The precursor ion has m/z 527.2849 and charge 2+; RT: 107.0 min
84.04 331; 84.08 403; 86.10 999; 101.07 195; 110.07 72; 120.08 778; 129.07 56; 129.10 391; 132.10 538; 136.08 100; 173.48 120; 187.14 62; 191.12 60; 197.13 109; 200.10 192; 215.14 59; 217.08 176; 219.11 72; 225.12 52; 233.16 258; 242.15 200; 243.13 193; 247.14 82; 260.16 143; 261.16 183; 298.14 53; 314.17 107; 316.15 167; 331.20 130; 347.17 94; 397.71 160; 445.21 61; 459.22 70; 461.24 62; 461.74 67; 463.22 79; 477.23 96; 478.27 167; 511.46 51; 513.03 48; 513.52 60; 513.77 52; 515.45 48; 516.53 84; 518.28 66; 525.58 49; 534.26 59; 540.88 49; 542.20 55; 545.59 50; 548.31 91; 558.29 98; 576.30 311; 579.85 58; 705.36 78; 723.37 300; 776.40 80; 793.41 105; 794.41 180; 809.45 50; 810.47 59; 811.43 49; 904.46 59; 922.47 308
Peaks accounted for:
  132.10 y1 +L
  260.16 y2 +Q
  331.20 y3 +A
  478.27 y4 +F
  793.41 y7 +SEV
  261.16 b2 +FL
  477.23 b4 +SE
  576.30 b5 +V
  723.37 b6 +F
  794.41 b7 +A
  922.47 b8 +Q
  242.15 y2-H2O
  243.13 y2-NH3
  314.17 y3-NH3
  461.24 y4-NH3
  459.22 b4-H2O
  558.29 b5-H2O
  705.36 b6-H2O
  776.40 b7-H2O
  904.46 b8-H2O
  233.16 a2
  548.31 a5
  518.28 prec-H2O 2+
  191.12 int(FA-CO)
  200.10 int(AQ)
  217.08 int(SE)
  219.11 int(FA)
  247.14 int(VF)
  298.14 int(SEV-H2O)
  316.15 int(SEV)
  347.17 int(FAQ)
  463.22 int(SEVF)
  84.04 immonium E-H2O
  86.10 immonium L/I
  101.07 immonium Q
  120.08 immonium F
Sequence: FLSEVFAQL
Chance of being right: 99%
Other possibilities: nothing close
Mods: none
Elemental formula: C51H76N10O14
Cleavages seen: 6 of 8
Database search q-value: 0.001
Source protein: Serine/threonine-protein phosphatase 4 regulatory subunit 3B (PPP4R3B, Q5MIZ7)
Precursor neutral mass: 1052.555 Da
Residues whose order the peaks leave open: F1-L2, S3-E4

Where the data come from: Sample origin: Homo sapiens. Experimental condition: run type: fraction series; strain: SK-N-MC expressing HLA-A*02:01; material: cells; health: Ewing sarcoma; treatment: interferon gamma; dose: 100 IU/mL; time: 24 h; extract: HLA class I peptides (bb7.2 immunoprecipitation); fraction: 9. Enzyme: none (no digestion step). Setup: Orbitrap Fusion, HCD.